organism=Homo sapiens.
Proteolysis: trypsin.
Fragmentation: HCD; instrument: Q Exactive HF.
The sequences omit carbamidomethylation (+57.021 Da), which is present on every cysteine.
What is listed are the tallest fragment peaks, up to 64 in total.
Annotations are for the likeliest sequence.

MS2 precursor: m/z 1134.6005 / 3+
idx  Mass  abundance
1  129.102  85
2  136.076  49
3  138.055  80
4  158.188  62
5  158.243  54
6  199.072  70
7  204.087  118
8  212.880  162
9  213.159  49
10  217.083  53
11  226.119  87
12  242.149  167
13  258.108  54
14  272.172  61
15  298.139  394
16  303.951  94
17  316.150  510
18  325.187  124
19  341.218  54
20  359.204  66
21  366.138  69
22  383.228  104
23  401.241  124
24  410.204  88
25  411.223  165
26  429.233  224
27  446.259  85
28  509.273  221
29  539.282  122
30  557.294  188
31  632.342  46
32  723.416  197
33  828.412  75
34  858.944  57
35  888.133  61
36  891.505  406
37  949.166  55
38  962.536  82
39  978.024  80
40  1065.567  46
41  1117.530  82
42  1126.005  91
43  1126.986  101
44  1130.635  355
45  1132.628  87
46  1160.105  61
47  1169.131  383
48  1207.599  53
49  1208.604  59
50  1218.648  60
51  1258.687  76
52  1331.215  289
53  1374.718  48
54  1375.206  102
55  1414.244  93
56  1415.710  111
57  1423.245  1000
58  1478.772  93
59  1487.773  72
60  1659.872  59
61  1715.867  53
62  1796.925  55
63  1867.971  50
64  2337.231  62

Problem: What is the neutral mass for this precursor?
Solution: 3400.780 Da, calculated as (m/z − 1.00728) × 3.

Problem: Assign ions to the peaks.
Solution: 272.172 = y2, 359.204 = y3, 723.416 = y7, 891.505 = y9, 446.259 = y9^2+, 962.536 = y10, 1130.635 = y12, 1258.687 = y13, 1487.773 = y15, 1659.872 = y17, 1796.925 = y18, 1867.971 = y19, 2337.231 = y24, 1169.131 = y24^2+, 1218.648 = y25^2+, 1331.215 = y27^2+, 1374.718 = y28^2+, 1423.245 = y29^2+, 217.083 = b2, 316.150 = b3, 429.233 = b4, 557.294 = b5, 1065.567 = b10, 1160.105 = y24-H2O^2+, 1414.244 = y29-H2O^2+, 1478.772 = y30-NH3^2+, 199.072 = b2-H2O, 298.139 = b3-H2O, 411.223 = b4-H2O, 539.282 = b5-H2O, 401.241 = a4, 213.159 = internal VL, 226.119 = internal QP, 242.149 = internal LQ, 325.187 = internal PQV, 341.218 = internal VLQ, 410.204 = internal QPSP, 509.273 = internal PSPQV

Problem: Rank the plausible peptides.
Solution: ESVLQPSPQVPATTVAHTATQQPAAPAPPAVSPR, 0.99

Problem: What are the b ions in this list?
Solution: b2, b3, b4, b5 and b10.

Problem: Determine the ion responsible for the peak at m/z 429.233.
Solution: The identity of the m/z 429.233 peak is b4: the first 4 residues (ESVL), charge 1+.

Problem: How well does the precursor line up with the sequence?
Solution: With a calculated m/z of 1134.5986, the error comes to +1.7 ppm.